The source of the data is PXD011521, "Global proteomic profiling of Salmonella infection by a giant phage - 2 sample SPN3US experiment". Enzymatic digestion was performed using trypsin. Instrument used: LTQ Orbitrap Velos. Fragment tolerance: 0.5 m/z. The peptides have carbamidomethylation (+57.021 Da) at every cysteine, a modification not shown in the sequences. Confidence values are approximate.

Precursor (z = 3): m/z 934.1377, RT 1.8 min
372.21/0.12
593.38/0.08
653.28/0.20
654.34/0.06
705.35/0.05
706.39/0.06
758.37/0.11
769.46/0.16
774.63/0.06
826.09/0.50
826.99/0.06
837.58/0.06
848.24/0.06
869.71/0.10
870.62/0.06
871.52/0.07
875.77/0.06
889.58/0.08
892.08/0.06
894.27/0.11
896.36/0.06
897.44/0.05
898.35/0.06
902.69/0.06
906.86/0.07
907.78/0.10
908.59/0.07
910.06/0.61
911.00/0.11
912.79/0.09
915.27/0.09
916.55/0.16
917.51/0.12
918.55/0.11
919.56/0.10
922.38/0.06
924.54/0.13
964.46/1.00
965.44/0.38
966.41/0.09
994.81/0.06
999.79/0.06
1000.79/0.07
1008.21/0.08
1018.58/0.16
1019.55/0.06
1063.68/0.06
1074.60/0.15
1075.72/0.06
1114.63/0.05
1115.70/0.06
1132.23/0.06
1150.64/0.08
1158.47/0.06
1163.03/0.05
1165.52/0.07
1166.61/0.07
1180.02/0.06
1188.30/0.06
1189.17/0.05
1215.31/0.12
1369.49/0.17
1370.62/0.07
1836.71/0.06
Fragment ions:
372.21 → y3
653.28 → y6
964.46 → y9
1063.68 → y10
1150.64 → y11
848.24 → b7
1018.58 → b9
1165.52 → b10
1369.49 → b12
769.46 → b14²⁺
826.09 → b15²⁺
869.71 → b16²⁺
1836.71 → b17
1074.60 → b20²⁺
1158.47 → b22²⁺
1215.31 → b23²⁺
910.06 → b17-H2O²⁺
654.34 → y6 M+1
965.44 → y9 M+1
1019.55 → b9 M+1
1370.62 → b12 M+1
Top hit: M[+15.9949]PLEDFVGLFGM[+15.9949]PALSVPDVPALPQQ
Reliability: highly likely
Modified residues: oxidation on M1 and oxidation on M12; Chemical formula: C128H198N28O38S2; Intensity explained: 56%; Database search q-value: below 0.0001; Precursor neutral mass: 2799.391 Da